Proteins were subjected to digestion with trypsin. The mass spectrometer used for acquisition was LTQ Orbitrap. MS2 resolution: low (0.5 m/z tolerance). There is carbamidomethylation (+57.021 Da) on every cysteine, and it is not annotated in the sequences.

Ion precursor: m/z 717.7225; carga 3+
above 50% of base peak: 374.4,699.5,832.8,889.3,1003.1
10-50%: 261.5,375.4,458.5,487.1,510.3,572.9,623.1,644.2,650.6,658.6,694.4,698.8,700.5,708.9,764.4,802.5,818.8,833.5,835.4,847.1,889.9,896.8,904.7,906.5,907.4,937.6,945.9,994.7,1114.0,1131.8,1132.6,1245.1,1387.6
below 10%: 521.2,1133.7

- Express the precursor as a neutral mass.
  2150.146 Da, from (m/z − 1.00728) × 3.

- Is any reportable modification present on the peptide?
  Nope.

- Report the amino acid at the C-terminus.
  The residue is lysine (K).

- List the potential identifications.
  1) VDQSTLFDLILAANYLNIK: 99%

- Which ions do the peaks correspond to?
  {"b15(2+)": 832.8, "b18(2+)": 1003.1, "y3": 374.4, "b13(2+)": 694.4, "b6": 644.2, "y8 or b8": 906.5, "y7": 835.4, "y6": 764.4, "y4": 487.1, "b13": 1387.6, "b10 or y10": 1132.6, "b12(2+)": 658.6, "y3 M+1": 375.4, "y9(2+) or b9(2+)": 510.3, "b16(2+)": 889.9, "b17-H2O(2+)": 937.6}

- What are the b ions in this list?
  b6, b12, b13, b15, b16 and b18.